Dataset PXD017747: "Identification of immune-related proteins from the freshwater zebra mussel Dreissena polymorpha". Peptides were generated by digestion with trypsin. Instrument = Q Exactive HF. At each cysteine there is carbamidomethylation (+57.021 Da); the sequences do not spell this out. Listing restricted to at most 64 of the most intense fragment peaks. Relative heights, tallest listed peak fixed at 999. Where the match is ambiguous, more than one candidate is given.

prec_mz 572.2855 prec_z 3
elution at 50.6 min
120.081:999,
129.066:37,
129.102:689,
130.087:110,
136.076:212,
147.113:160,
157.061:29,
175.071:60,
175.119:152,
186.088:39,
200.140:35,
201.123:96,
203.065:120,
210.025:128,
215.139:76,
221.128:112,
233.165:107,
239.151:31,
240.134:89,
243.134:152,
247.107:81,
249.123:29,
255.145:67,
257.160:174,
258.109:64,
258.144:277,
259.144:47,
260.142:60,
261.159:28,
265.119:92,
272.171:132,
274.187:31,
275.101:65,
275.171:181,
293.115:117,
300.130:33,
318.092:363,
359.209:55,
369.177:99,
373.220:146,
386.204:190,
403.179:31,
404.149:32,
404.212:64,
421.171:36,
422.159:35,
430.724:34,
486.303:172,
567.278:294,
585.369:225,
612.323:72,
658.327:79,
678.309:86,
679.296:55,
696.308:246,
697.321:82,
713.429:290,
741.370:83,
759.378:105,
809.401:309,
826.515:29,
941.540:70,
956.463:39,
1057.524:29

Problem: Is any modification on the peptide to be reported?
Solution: No, nothing to report.

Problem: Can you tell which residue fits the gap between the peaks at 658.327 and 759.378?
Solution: The residue mass of threonine (T) is 101.048, which matches the gap of 101.051.

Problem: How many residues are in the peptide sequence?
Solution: A total of 14 residues.

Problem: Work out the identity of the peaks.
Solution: y1 at 147.113 | y2 at 275.171 | y3 at 404.212 | y4 at 567.278 | y5 at 696.308 | y6 at 809.401 | y7 at 956.463 | y8 at 1057.524 | b2 at 260.142 | b3 at 359.209 | b6 at 658.327 | b7 at 759.378 | y1-18 at 129.102 | y1-17 at 130.087 | y2-18 at 257.160 | y2-17 at 258.144 | y3-18 at 386.204 | y5-18 at 678.309 | y5-17 at 679.296 | b7-18 at 741.370 | int GQ at 186.088 | int LE-28 at 215.139 | int TF-28 at 221.128 | int FL-28 at 233.165 | int LE at 243.134 | int TF at 249.123 | int EQ at 258.109 | int FL at 261.159 | int NGQ at 300.130 | int YEQ at 421.171 | imm. F at 120.081 | imm. Y at 136.076

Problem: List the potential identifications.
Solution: MKVNGQTFLEYEQK
Reliability: very strong
Runners-up: -

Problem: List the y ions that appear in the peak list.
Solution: y1, y2, y3, y4, y5, y6, y7 and y8.

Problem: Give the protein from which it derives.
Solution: Galectin (DPMN_087444, A0A9D4KST6), residues 110 to 123.